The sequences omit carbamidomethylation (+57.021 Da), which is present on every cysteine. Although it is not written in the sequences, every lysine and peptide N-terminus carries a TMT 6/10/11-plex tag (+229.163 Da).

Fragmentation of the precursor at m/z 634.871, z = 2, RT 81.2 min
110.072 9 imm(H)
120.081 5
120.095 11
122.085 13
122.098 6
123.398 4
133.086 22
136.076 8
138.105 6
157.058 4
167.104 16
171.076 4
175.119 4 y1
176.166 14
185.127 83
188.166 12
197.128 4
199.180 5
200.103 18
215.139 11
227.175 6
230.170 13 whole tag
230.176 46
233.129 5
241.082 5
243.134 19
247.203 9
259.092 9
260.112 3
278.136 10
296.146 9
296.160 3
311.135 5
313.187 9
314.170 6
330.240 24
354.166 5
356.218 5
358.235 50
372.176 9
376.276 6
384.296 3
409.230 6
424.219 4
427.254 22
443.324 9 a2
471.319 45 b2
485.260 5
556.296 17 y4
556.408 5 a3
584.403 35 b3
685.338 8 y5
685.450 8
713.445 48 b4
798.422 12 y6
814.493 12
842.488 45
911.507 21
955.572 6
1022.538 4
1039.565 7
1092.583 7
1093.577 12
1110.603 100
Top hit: LQLEMHLR, uncertain / QLLEMHLR, outside chance

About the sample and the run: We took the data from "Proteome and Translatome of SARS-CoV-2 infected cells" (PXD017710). The sample was taken from Homo sapiens. The sample: run type: fraction series; material: cells; fraction: 2. Digestion protease: trypsin. The measurements used Q Exactive HF as the mass spectrometer and HCD for fragmentation.